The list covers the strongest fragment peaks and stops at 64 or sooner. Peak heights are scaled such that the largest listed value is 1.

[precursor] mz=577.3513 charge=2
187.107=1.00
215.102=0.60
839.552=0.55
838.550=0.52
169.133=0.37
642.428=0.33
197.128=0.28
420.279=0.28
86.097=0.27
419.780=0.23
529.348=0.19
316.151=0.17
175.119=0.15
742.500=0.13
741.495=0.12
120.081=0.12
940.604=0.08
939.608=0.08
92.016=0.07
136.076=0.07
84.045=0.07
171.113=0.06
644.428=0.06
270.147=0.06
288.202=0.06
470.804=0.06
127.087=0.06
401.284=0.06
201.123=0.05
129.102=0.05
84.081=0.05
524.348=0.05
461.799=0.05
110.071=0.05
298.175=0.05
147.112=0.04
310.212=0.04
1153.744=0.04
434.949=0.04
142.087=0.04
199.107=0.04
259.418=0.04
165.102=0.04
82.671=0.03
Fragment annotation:
- 175.12: y1 +R
- 288.20: y2 +L
- 401.28: y3 +L
- 529.35: y4 +Q
- 642.43: y5 +I
- 741.50: y6 +V
- 838.55: y7 +P
- 419.78: y7++
- 939.61: y8 +T
- 215.10: b2 +DV
- 316.15: b3 +T
- 187.11: a2
- 169.13: int PV-CO
- 171.11: int TP-CO
- 197.13: int PV
- 199.11: int TP
- 201.12: int VT
- 298.18: int VTP
- 310.21: int PVI
- 84.05: imm(Q-NH3)
- 86.10: imm(L/I)
- 839.55: y7 M+1
- 940.60: y8 M+1
Candidate peptides:
#1 DVTPVIQLLR (confidence 0.99)
Mods: none
Molecular formula: C52H92N14O15
Calculated monoisotopic mass: 1152.6867 Da
Explained intensity: 79%
Cleavages seen: 8 of 9
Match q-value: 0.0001
Protein's organism: Diaphorina citri
Measured neutral mass: 1152.688 Da

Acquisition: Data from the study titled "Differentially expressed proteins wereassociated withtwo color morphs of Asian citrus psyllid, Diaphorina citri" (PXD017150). Sample origin: Diaphorina citri. The peptides come from proteins digested with trypsin. The spectra were recorded on Q Exactive.